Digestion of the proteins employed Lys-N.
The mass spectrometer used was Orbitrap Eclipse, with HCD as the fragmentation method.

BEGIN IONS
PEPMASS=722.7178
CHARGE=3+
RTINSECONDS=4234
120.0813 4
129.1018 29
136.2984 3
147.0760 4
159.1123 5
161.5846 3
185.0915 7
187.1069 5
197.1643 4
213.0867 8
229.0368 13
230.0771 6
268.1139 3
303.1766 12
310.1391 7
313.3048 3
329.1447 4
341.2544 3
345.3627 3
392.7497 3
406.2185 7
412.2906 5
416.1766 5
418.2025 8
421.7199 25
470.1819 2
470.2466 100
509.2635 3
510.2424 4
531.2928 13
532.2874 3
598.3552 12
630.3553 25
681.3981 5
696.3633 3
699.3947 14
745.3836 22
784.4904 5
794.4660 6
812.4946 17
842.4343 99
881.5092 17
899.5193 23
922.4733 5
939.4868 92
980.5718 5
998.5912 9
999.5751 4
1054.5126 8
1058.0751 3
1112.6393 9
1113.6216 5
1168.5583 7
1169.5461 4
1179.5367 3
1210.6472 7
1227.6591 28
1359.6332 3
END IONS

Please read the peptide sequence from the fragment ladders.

For precursor m/z 722.7178 and charge 3+: neutral mass 2165.132 Da.

y series, C-terminal residue first, counted from water plus a proton (19.018):
y1 147.0760: +128.0582 = Q
y2 303.1766: +156.1006 = R
y3 418.2025: +115.0259 = D
y4 531.2928: +113.0903 = L/I
y5 630.3553: +99.0625 = V
y6 745.3836: +115.0283 = D
y7 842.4343: +97.0507 = P
y8 939.4868: +97.0525 = P
y9 1054.5126: +115.0258 = D
y10 1168.5583: +114.0457 = N
Whole peptide (MH+) minus the last y ion: 997.58 = an unassigned stretch

Starting from a proton (1.007), the b series reads from the N-terminus:
b(n) 341.2544: +340.2471 = an unassigned stretch
b(n) 412.2906: +71.0362 = A
b(n) 598.3552: +186.0646 = a gap that may be W, or A + D, or E + G (this step gives no order)
b(n) 699.3947: +101.0395 = T
b(n) 812.4946: +113.0999 = L/I
b(n) 899.5193: +87.0247 = S
b(n) 998.5912: +99.0719 = V
b(n) 1112.6393: +114.0481 = N
b(n) 1227.6591: +115.0198 = D

That gives [gap 340.2471]A[gap 186.0646]TLSVNDPPDVLDRQ; these steps do not settle the rest. L is written for L/I.

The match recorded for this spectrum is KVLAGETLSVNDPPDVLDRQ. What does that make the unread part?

340.2471: KVL, 340.247 by calculation
186.0646: GE, 186.064 by calculation
Peptide mass: 2165.133 Da (calculated).

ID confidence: 99%
Assignments: {"470.2466": "y8++", "842.4343": "y7", "939.4868": "y8", "1227.6591": "b12", "421.7199": "y7++", "630.3553": "y5", "899.5193": "b9", "745.3836": "y6", "812.4946": "b8", "881.5092": "b9-H2O", "699.3947": "b7", "531.2928": "y4", "598.3552": "b6", "303.1766": "y2", "1112.6393": "b11", "998.5912": "b10", "213.0867": "internal DP", "1054.5126": "y9", "418.2025": "y3", "1168.5583": "y10", "185.0915": "internal DP-CO", "310.1391": "internal DPP", "230.0771": "internal ND", "794.4660": "b8-H2O", "416.1766": "internal SVND", "159.1123": "internal SV-CO", "980.5718": "b10-H2O", "412.2906": "b4", "681.3981": "b7-H2O", "187.1069": "internal SV", "784.4904": "a8", "147.0760": "y1", "329.1447": "internal VND", "696.3633": "internal PDVLDR", "341.2544": "b3"}